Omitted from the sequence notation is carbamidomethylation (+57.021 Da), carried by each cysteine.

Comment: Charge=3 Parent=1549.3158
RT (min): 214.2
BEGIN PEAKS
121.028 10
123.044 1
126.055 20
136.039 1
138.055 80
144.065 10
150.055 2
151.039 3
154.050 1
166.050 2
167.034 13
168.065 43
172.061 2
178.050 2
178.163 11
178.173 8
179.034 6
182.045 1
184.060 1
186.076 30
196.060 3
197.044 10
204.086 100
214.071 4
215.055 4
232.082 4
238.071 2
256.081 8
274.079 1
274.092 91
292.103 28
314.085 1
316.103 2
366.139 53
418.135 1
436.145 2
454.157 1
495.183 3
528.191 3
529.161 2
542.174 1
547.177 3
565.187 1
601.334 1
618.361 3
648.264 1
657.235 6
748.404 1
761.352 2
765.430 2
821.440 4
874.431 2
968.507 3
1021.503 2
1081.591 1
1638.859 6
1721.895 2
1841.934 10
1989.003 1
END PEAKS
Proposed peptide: MTQESALIFPFLNK plus an N-glycan near 3007 Da; its composition is open, 90%
Precursor neutral mass: 4644.926 Da
Explained peaks: 138.06 = HexNAc fragment; 144.07 = HexNAc fragment; 168.07 = HexNAc-2H2O; 186.08 = HexNAc-H2O; 204.09 = HexNAc; 274.09 = NeuAc-H2O; 292.10 = NeuAc; 366.14 = HexHexNAc; 528.19 = Hex2HexNAc; 601.33 = y5-17; 618.36 = y5; 648.26 = b6; 657.24 = HexHexNAcNeuAc; 748.40 = y6-17; 761.35 = b7; 765.43 = y6; 874.43 = b8; 1021.50 = b9; 1638.86 = Y0; 1841.93 = Y1

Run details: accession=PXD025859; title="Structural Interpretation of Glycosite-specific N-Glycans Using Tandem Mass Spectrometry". Experimental condition: organism: Mus musculus; material: brain; treatment: untreated; extract: C18 desalting, MAX then HILIC glycopeptide enrichment. Proteins were proteolysed with trypsin. Fragmentation by HCD; spectra measured on Orbitrap Fusion Lumos.